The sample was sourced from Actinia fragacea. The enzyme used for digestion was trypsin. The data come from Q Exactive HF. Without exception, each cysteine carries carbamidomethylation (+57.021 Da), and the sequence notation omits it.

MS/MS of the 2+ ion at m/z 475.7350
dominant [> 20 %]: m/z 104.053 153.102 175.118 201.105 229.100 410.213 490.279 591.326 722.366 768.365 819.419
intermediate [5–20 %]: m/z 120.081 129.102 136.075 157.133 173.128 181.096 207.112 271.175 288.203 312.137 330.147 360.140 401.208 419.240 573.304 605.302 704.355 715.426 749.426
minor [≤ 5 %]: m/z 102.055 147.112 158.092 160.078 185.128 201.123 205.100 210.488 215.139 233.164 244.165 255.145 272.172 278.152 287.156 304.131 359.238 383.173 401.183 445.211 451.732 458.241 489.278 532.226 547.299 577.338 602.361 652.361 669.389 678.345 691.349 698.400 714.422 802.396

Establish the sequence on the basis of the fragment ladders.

Neutral mass 949.455 Da (precursor m/z 475.7350, 2+).

y ladder from the C-terminus, baseline water + proton = 19.018:
y1 175.118: +156.100 = R
y2 288.203: +113.085 = L/I
y3 419.240: +131.037 = M
y4 490.279: +71.039 = A
y5 591.326: +101.047 = T
y6 722.366: +131.040 = M
y7 819.419: +97.053 = P
How far from the last y ion to MH+? 131.04 = M

From a start of one proton (1.007), the b ions read from the N-terminal end:
b2 229.100: +228.093 = possibly D + L/I, or E + V, or M + P, or N + N (order not shown)
b3 360.140: +131.040 = M
b5 532.226: +172.086 = possibly A + T (order not shown)
MH+ - H2O - last b ion: 400.23 = an unresolved gap

Spectrum assigned to MPMTAMIR (calc. 949.455 Da). The ladders do not distinguish L from I.

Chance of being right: 99%
Peaks accounted for:
* 104.053 = imm. M
* 158.092 = y1-NH3
* 175.118 = y1
* 201.105 = a2
* 229.100 = b2
* 271.175 = y2-NH3
* 288.203 = y2
* 304.131 = internal-MTA
* 312.137 = internal-PMT-H2O
* 330.147 = internal-PMT
* 360.140 = b3
* 401.183 = internal-PMTA
* 401.208 = y7-H2O++
* 410.213 = y7++
* 419.240 = y3
* 490.279 = y4
* 532.226 = b5
* 591.326 = y5
* 704.355 = y6-H2O
* 722.366 = y6
* 802.396 = y7-NH3
* 819.419 = y7